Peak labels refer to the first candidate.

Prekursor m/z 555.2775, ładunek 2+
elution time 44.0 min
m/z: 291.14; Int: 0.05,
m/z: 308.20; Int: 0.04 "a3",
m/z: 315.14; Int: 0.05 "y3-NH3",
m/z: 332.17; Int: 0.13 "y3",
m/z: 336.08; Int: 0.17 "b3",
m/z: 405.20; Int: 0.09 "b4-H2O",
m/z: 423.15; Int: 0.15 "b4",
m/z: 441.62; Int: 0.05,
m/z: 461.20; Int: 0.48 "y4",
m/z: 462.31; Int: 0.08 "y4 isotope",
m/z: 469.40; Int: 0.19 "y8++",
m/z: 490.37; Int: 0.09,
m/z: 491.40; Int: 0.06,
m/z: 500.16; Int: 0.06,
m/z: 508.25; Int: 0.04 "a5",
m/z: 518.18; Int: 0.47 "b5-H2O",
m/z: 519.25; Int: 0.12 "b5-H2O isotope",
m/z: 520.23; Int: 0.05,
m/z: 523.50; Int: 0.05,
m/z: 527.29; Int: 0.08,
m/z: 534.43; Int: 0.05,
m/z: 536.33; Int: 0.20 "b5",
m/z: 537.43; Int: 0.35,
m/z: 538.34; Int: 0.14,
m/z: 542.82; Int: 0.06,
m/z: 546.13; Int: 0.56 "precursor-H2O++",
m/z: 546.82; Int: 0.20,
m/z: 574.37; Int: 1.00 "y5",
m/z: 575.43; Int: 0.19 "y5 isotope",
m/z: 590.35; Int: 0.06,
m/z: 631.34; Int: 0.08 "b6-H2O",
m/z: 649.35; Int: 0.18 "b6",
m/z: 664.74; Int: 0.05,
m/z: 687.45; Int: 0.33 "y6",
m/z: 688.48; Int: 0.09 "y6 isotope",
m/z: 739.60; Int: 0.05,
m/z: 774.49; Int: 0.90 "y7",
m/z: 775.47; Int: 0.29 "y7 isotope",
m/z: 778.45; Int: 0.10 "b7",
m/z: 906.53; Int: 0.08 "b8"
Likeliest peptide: DGYSIIEQGK (high)
Modified residues: none; Cleavages seen: 7 of 9; From protein: Chromosome partition protein Smc (smc, A0AB74R098); Location: 136-145; Protein's organism: Clostridioides difficile; Order taken from the database: D1-G2, G9-K10

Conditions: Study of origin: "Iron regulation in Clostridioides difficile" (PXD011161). Biological source: Clostridioides difficile 050-P50-2011. Protease used: trypsin. Data were collected with CID fragmentation on LTQ Orbitrap Elite. Low-resolution MS/MS; allow 0.5 m/z on fragment masses.